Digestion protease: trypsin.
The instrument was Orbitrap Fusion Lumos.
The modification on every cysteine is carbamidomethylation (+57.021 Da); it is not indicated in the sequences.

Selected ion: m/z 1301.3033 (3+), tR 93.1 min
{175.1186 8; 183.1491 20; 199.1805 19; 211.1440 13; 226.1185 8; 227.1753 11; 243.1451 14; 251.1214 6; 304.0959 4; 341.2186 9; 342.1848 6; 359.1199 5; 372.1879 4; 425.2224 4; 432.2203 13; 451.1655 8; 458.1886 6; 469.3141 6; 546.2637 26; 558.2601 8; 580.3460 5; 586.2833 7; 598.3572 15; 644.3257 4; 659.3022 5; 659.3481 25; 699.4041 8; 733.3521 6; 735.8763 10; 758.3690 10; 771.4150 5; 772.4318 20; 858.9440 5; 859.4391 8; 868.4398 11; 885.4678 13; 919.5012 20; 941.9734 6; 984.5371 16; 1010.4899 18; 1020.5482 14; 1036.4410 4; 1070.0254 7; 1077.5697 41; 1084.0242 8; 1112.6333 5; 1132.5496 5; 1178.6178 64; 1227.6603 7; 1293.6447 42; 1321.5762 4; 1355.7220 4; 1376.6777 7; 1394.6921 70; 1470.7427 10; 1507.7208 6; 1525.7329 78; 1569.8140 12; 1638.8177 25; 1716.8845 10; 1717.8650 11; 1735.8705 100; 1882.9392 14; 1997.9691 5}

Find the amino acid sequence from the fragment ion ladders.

The 3+ precursor at m/z 1301.3033 corresponds to a neutral mass of 3900.888 Da.

Starting from water plus a proton (19.018), the y series reads from the C-terminus:
y1 175.1186: +156.1008 = R
y? 432.2203: +257.1017 = a gap that could be A + W, or C(+57.02) + P, or E + Q
y? 546.2637: +114.0434 = N
y? 659.3481: +113.0844 = L/I
y? 772.4318: +113.0837 = L/I
y? 919.5012: +147.0694 = F
y? 1020.5482: +101.0470 = T
y? 1077.5697: +57.0215 = G
y? 1178.6178: +101.0481 = T
y? 1293.6447: +115.0269 = D
y? 1394.6921: +101.0474 = T
y? 1525.7329: +131.0408 = M
y? 1638.8177: +113.0848 = L/I
y? 1735.8705: +97.0528 = P
y? 1882.9392: +147.0687 = F
y? 1997.9691: +115.0299 = D
The whole peptide (MH+) lies 1903.93 above the last y ion, matching a gap (residues unknown)

Start at 1.007 (a proton) and follow the b series from the N-terminus:
b2 227.1753: +226.1680 = tentatively L/I + L/I
b3 341.2186: +114.0433 = N
b4 469.3141: +128.0955 = K
b5 598.3572: +129.0431 = E
b6 699.4041: +101.0469 = T
b? 885.4678: +186.0637 = a gap that could be W, or A + D, or E + G
b? 984.5371: +99.0693 = V
b? 1112.6333: +128.0962 = K
b? 1227.6603: +115.0270 = D
b? 1355.7220: +128.0617 = Q
b? 1470.7427: +115.0207 = D
b? 1569.8140: +99.0713 = V
b? 1716.8845: +147.0705 = F

b 1716.8845 plus y 1997.9691 differs from the neutral mass plus two protons by 188.05 = a gap that could be G + M

Result: [226.1680 Da]NKET[186.0637 Da]VKDQDVF[188.05 Da]DFPLMTDTGTFLLN[257.1017 Da]R, incomplete where a mass is shown. Read L as L or I.

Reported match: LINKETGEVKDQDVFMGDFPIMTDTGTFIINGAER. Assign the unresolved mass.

226.1680: LI, 226.168 by calculation
186.0637: GE, 186.064 by calculation
188.05: MG, 188.062 by calculation
257.1017: GAE, 257.101 by calculation
Whole peptide: calculated 3900.891 Da, measured 3900.888.

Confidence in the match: confident, 99%
Peak annotations: 175.1186 is y1 | 183.1491 is int PI-28 | 199.1805 is a2 | 211.1440 is int PI | 227.1753 is b2 | 243.1451 is int NK | 304.0959 is int MGD | 341.2186 is b3 | 342.1848 is int PIM | 359.1199 is int DQD | 372.1879 is int NKE | 432.2203 is y4 | 451.1655 is int FMGD | 458.1886 is int DQDV | 469.3141 is b4 | 546.2637 is y5 | 558.2601 is int PIMTD | 580.3460 is b5-18 | 598.3572 is b5 | 659.3481 is y6 | 699.4041 is b6 | 735.8763 is b13^2 | 772.4318 is y7 | 858.9440 is b15^2 | 859.4391 is y16-18^2 | 868.4398 is y16^2 | 885.4678 is b8 | 919.5012 is y8 | 941.9734 is y17^2 | 984.5371 is b9 | 1010.4899 is b18^2 | 1020.5482 is y9 | 1077.5697 is y10 | 1084.0242 is b19^2 | 1112.6333 is b10 | 1132.5496 is b20^2 | 1178.6178 is y11 | 1227.6603 is b11 | 1293.6447 is y12 | 1355.7220 is b12 | 1376.6777 is y13-18 | 1394.6921 is y13 | 1470.7427 is b13 | 1507.7208 is y14-18 | 1525.7329 is y14 | 1569.8140 is b14 | 1638.8177 is y15 | 1716.8845 is b15 | 1717.8650 is y16-18 | 1735.8705 is y16 | 1882.9392 is y17 | 1997.9691 is y18